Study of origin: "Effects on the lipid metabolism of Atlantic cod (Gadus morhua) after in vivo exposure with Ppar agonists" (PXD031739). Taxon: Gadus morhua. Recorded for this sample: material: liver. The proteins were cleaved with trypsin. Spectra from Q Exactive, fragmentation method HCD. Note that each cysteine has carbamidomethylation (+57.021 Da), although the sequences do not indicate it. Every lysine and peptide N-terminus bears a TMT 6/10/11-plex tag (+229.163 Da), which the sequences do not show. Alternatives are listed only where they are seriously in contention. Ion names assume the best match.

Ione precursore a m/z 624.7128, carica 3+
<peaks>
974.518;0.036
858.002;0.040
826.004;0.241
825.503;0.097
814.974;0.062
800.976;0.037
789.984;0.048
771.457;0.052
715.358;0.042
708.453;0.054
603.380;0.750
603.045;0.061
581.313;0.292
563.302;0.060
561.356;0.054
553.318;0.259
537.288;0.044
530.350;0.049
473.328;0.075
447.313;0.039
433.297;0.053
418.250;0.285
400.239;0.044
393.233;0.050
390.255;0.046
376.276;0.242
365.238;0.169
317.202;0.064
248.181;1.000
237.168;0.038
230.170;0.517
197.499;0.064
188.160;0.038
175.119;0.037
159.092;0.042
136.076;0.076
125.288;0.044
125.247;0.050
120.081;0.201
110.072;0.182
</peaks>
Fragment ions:
* 376.276 = y1
* 393.233 = b1
* 365.238 = a1
* 603.380 = precursor-CH4SO³⁺
* 136.076 = immonium Y
* 230.170 = intact tag
Candidates:
  YM[Oxidation]ASIQSLKK (tentative, 60%)
  anything else (tentative, 40%)
Precursor neutral mass: 1871.117 Da